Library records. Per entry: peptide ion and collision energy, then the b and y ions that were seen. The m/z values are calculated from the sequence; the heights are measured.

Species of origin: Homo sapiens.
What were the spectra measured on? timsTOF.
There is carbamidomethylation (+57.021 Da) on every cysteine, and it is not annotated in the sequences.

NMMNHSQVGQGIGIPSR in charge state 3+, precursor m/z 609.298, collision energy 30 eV
> (1184.494,100.0) = b11
> (827.473,51.9) = y8
> (529.309,44.9) = y5
> (725.381,43.2) = y14^2+
> (564.240,42.7) = b10^2+
> (359.204,40.6) = y3
> (642.393,39.5) = y6
> (782.872,37.3) = b15^2+
> (377.131,33.0) = b3
> (942.392,31.9) = b8
> (472.288,30.8) = y4
> (715.265,27.6) = b6
> (790.902,26.0) = y15^2+
> (699.415,24.3) = y7
> (843.324,24.3) = b7
> (1127.472,23.8) = b10
> (884.495,18.4) = y9
> (983.563,14.6) = y10

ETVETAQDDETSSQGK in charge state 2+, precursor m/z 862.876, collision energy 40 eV
> (966.401,100.0) = y9
> (459.209,49.0) = b4
> (759.352,42.7) = b7
> (1266.544,42.7) = y12
> (1094.460,28.0) = y10

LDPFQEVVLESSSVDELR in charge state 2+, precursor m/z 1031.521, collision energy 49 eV
> (601.298,100.0) = b5
> (928.477,86.7) = b8
> (326.171,65.0) = b3
> (1021.480,65.0) = y9
> (805.405,53.3) = y7
> (1233.632,51.7) = y11
> (417.246,45.8) = y3
> (1134.564,41.7) = y10
> (730.341,40.8) = b6
> (532.273,38.3) = y4
> (829.409,35.0) = b7
> (288.203,32.5) = y2
> (718.373,9.2) = y6
> (1332.701,8.3) = y12
> (892.437,7.5) = y8

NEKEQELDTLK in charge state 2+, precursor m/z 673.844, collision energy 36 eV
> (501.230,100.0) = b4
> (589.356,42.7) = y5
> (361.245,40.4) = y3
> (718.398,36.3) = y6
> (758.332,32.7) = b6
> (986.443,31.6) = b8
> (1087.490,31.0) = b9
> (846.457,24.6) = y7
> (975.499,23.4) = y8
> (1232.637,22.8) = y10
> (1200.574,20.5) = b10
> (871.416,15.8) = b7
> (1103.594,13.5) = y9

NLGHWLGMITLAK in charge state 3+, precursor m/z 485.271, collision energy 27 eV
> (432.282,100.0) = y4
> (846.512,98.2) = y8
> (585.329,73.6) = y10^2+
> (613.839,70.9) = y11^2+
> (331.234,64.6) = y3
> (608.294,61.8) = b5
> (545.366,56.3) = y5
> (618.832,53.6) = b11^2+
> (733.428,47.3) = y7
> (778.399,38.2) = b7
> (1032.591,37.3) = y9
> (676.406,8.2) = y6

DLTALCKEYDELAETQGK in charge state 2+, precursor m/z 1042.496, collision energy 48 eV
> (990.474,100.0) = y9
> (562.283,85.4) = y5
> (931.455,62.4) = b8
> (746.404,57.3) = y7
> (1153.537,50.4) = y10
> (1282.580,45.3) = y11
> (875.447,38.5) = y8
> (1410.675,23.9) = y12
> (802.413,18.8) = b7
> (433.241,17.9) = y4

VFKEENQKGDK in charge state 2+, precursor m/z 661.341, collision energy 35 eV
> (818.400,100.0) = y7
> (875.426,96.0) = b7
> (633.324,95.0) = b5
> (689.358,95.0) = y6
> (947.443,94.0) = y8
> (319.161,81.0) = y3
> (1075.538,66.0) = y9
> (1060.542,62.0) = b9
> (447.256,59.0) = y4
> (504.282,51.0) = b4
> (575.315,51.0) = y5
> (1175.569,46.0) = b10
> (1222.606,46.0) = y10
> (375.239,31.0) = b3
> (1003.521,10.0) = b8

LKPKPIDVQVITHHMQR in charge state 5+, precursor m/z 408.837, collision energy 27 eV
> (434.218,100.0) = y3
> (571.277,98.9) = y4
> (286.142,97.8) = y4^2+
> (339.239,85.9) = b3
> (891.566,84.8) = b8
> (708.336,73.9) = y5
> (446.287,72.8) = b8^2+
> (809.384,66.3) = y6
> (787.417,23.9) = y13^2+
> (1019.625,23.9) = b9

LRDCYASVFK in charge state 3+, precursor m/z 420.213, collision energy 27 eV
> (393.250,100.0) = y3
> (545.250,80.4) = b4
> (294.181,79.4) = y2
> (551.319,76.3) = y5
> (480.282,54.6) = y4
> (708.313,49.5) = b5
> (866.383,27.8) = b7
> (779.350,21.7) = b6

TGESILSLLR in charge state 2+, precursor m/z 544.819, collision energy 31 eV
> (714.487,100.0) = y6
> (601.403,51.2) = y5
> (801.435,46.4) = b8
> (288.203,42.7) = y2
> (488.235,31.1) = b5
> (914.519,30.6) = b9
> (401.287,27.4) = y3
> (930.562,23.8) = y8
> (801.519,23.4) = y7
> (488.319,19.4) = y4
> (375.151,19.0) = b4
> (987.583,14.9) = y9